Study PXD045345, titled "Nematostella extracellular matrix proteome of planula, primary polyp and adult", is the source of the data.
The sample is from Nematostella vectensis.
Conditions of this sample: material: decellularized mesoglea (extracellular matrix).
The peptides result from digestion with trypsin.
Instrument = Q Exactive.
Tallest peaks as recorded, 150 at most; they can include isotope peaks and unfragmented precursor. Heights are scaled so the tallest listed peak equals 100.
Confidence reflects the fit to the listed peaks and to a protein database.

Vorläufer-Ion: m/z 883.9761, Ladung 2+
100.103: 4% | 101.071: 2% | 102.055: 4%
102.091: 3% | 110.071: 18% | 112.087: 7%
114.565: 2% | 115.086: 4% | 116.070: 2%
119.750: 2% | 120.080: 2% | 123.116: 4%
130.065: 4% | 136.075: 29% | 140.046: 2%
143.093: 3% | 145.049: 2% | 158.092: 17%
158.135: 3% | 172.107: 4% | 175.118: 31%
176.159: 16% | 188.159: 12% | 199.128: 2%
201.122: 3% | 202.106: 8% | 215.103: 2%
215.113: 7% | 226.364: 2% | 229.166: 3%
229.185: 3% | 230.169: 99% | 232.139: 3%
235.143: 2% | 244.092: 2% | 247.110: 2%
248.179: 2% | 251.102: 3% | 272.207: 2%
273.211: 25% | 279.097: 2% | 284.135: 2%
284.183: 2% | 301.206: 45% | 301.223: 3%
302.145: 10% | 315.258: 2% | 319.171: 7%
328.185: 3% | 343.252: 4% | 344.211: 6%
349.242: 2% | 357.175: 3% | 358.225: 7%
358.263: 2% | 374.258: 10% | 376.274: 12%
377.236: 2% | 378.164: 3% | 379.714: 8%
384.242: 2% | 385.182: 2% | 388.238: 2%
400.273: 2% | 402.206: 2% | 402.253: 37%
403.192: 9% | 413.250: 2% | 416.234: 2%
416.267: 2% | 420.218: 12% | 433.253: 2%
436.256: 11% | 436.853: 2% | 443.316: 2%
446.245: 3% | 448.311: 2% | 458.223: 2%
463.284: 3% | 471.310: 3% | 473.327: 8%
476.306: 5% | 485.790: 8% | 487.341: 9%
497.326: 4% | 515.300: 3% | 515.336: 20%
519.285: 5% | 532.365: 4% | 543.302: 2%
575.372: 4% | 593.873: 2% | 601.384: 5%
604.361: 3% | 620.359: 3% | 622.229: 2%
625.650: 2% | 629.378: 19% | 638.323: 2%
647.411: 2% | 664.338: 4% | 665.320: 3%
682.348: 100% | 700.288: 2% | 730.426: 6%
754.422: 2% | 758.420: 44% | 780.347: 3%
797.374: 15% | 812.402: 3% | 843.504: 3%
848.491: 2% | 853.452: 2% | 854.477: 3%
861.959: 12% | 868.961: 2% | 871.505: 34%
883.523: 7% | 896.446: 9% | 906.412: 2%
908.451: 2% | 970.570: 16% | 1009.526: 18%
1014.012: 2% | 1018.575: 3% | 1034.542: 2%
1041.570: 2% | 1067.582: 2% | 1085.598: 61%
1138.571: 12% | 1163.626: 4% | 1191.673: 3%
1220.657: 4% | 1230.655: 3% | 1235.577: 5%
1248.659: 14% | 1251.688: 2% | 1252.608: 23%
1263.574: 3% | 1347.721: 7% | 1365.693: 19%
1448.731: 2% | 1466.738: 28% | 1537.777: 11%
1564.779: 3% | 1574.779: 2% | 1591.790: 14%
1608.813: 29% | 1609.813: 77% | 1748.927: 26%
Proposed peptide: (tmt)-ATLNELVDYVTSGR, probability 0.99
Chemical formula: C74[13C]4H128N19[15N]O26; Precursor mass error: -2.1 ppm; Matched intensity: 65%; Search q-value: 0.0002; Organism: Nematostella vectensis; Order not fixed by the main ion series: none
Ions assigned:
ion	m/z
immonium E	102.055
immonium R-NH3	112.087
immonium Y	136.075
y1-NH3+	158.092
y1+	175.118
internal VT	201.122
internal VD	215.103
y2-NH3+	215.113
whole tag	230.169
y2+	232.139
internal NE	244.092
internal DY-CO	251.102
a1+	273.211
internal DY	279.097
b1+	301.206
y3-NH3+	302.145
y3+	319.171
internal LVD	328.185
internal LNE	357.175
a2+	374.258
internal VDY	378.164
b2-H2O+	384.242
y4-H2O+	402.206
b2+	402.253
y4-NH3+	403.192
y4+	420.218
internal TLNE	458.223
a3+	487.341
b3-H2O+	497.326
b3+	515.336
y5+	519.285
a4+	601.384
b4+	629.378
y6-H2O+	664.338
y6-NH3+	665.320
y6+	682.348
a5+	730.426
b5+	758.420
y7-NH3+	780.347
y7+	797.374
a6+	843.504
b6-NH3+	854.477
b6+	871.505
y8+	896.446
b7+	970.570
y9+	1009.526
b8-H2O+	1067.582
b8+	1085.598
y10+	1138.571
b9-H2O+	1230.655
y11-NH3+	1235.577
b9+	1248.659
y11+	1252.608
b10+	1347.721
y12+	1365.693
y13-H2O+	1448.731
y13+	1466.738